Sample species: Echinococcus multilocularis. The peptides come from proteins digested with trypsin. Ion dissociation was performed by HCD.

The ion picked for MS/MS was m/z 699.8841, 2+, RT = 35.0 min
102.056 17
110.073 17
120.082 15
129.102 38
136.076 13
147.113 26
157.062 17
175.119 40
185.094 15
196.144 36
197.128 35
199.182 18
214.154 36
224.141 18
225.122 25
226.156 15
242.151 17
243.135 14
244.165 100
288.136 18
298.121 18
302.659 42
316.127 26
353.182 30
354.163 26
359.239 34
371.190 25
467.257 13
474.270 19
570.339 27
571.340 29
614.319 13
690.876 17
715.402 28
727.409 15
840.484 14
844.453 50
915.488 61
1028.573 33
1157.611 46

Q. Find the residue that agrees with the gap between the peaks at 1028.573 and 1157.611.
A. The residue matching the gap of 129.038 is glutamate (E), residue mass 129.043.

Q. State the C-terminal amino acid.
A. That is arginine (R).

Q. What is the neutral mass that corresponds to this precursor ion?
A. Computed: 1397.754 Da. Method: (m/z − 1.00728) × 2.

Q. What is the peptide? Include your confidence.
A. {"QLELAEQIDLAR": "99%"}

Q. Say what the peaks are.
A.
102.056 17 E immonium
110.073 17 unassigned
120.082 15 unassigned
129.102 38 unassigned
136.076 13 unassigned
147.113 26 unassigned
157.062 17 unassigned
175.119 40 y1
185.094 15 unassigned
196.144 36 unassigned
197.128 35 unassigned
199.182 18 unassigned
214.154 36 a2
224.141 18 b2-H2O
225.122 25 b2-NH3
226.156 15 unassigned
242.151 17 b2
243.135 14 int. LE
244.165 100 unassigned
288.136 18 unassigned
298.121 18 unassigned
302.659 42 unassigned
316.127 26 unassigned
353.182 30 b3-H2O
354.163 26 b3-NH3
359.239 34 y3
371.190 25 b3
467.257 13 b4-NH3
474.270 19 y4
570.339 27 unassigned
571.340 29 unassigned
614.319 13 unassigned
690.876 17 parent-H2O^2
715.402 28 y6
727.409 15 unassigned
840.484 14 unassigned
844.453 50 y7
915.488 61 y8
1028.573 33 y9
1157.611 46 y10

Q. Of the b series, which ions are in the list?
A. b2 and b3.

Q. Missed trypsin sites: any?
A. None.